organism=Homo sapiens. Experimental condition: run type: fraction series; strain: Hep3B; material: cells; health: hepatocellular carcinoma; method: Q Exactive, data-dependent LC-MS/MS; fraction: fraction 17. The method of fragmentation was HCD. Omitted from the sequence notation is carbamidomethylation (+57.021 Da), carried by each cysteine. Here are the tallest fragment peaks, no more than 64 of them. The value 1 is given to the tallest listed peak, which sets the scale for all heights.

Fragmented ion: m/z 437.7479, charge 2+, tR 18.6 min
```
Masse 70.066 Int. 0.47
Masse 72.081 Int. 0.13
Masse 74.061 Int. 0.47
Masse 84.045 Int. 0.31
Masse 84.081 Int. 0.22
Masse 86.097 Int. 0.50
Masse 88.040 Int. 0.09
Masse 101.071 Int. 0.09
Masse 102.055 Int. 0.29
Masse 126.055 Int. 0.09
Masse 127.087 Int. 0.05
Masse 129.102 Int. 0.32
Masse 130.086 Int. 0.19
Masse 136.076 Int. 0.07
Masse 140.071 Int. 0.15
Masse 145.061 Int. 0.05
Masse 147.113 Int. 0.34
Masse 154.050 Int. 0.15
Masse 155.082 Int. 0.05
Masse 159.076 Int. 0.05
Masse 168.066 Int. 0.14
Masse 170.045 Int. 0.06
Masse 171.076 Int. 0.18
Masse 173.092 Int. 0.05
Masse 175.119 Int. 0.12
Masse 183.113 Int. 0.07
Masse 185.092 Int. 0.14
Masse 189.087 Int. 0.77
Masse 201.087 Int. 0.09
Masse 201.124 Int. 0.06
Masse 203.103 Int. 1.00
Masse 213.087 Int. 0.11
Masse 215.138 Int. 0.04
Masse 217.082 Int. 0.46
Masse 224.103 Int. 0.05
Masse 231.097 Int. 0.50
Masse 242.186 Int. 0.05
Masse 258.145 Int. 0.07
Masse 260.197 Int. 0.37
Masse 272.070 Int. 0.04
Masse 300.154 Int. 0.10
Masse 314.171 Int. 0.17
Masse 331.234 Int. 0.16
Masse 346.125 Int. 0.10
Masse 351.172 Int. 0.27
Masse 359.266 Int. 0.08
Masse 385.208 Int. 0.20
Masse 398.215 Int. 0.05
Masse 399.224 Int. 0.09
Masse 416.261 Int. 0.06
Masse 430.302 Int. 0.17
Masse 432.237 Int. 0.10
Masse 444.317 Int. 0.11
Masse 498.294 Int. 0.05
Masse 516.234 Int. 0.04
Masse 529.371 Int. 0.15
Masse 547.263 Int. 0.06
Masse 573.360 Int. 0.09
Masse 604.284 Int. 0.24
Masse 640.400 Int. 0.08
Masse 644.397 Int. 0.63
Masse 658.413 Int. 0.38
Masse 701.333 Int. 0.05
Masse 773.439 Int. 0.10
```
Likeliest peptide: TEAEIALK - 0.45; or TN[+0.9840]EVVAIK - 0.25; or SEEVAVLK - 0.20
Observed mass: 873.481 Da
Fragment matches (first sequence):
ion	m/z
a1	74.06
Imm-E-H2O	84.05
Imm-K-NH3	84.08
Imm-L/I	86.10
Imm-E	102.06
y1-H2O	129.10
y1-NH3	130.09
y1	147.11
a2	203.10
b2-H2O	213.09
b2	231.10
y2-H2O	242.19
y2	260.20
AEI internal	314.17
y3	331.23
AEIA internal	385.21
y4	444.32
y5	573.36
y6	644.40
y7	773.44